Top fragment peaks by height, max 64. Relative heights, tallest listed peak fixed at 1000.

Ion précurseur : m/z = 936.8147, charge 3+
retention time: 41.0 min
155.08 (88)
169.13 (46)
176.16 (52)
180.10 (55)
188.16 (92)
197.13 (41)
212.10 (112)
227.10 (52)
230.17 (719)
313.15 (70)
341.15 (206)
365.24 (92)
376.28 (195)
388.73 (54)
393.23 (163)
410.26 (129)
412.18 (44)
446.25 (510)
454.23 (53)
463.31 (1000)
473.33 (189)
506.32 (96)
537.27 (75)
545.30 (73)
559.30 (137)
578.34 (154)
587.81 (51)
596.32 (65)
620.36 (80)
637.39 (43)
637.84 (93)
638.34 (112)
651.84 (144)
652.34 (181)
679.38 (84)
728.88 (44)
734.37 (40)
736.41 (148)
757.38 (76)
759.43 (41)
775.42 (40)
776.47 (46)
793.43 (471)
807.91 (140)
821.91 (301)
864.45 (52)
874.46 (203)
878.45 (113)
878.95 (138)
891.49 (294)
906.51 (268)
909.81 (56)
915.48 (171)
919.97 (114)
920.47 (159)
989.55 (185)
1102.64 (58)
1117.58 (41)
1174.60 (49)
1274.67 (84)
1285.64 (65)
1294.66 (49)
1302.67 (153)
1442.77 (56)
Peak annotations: 155.08 = internal-PG, 212.10 = internal-PGG, 227.10 = internal-PE, 230.17 = cleaved tag, 341.15 = internal-PGGE, 365.24 = a1, 376.28 = y1, 388.73 = b4 2+, 393.23 = b1, 412.18 = internal-PEGQ, 446.25 = b5 2+, 454.23 = internal-PGGEL, 463.31 = y2, 506.32 = b2, 559.30 = b7 2+, 578.34 = y3, 587.81 = b8 2+, 620.36 = b3, 651.84 = b9 2+, 652.34 = b9 2+ M+1, 679.38 = y4, 728.88 = b11 2+, 736.41 = y5, 757.38 = b12 2+, 759.43 = b4-NH3, 775.42 = y6-H2O, 776.47 = b4, 793.43 = y6, 821.91 = b13 2+, 874.46 = b5-NH3, 878.45 = b14 2+, 878.95 = b14 2+ M+1, 891.49 = b5, 906.51 = y7, 915.48 = precursor-CH4SO 3+, 989.55 = y8-CH4SO, 1117.58 = b7, 1174.60 = b8, 1274.67 = a9, 1285.64 = b9-NH3, 1302.67 = b9, 1442.77 = y13-CH4SO
Assignment: [TMT6plex]-YLNRDPEGQPGGELM[Oxidation]LGGTDSK[TMT6plex]
Confidence: 99%
Runners-up: none in contention
Modified residues: a TMT 6/10/11-plex tag on the N-terminus, oxidation on M15 and a TMT 6/10/11-plex tag on K22 | Elemental formula: C114[13C]8H196N30[15N]2O41S | Error: +2.0 ppm | Share of listed intensity explained: 80% | Cleavages seen: 19 of 21 | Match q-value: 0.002 | Termini: one end was not made by the enzyme | Order not fixed by the main ion series: P6-E7, P10-G11

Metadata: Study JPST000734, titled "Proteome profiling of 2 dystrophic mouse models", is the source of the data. Organism: Mus musculus. The protease used was trypsin. MS instrument: Q Exactive | fragmentation: HCD.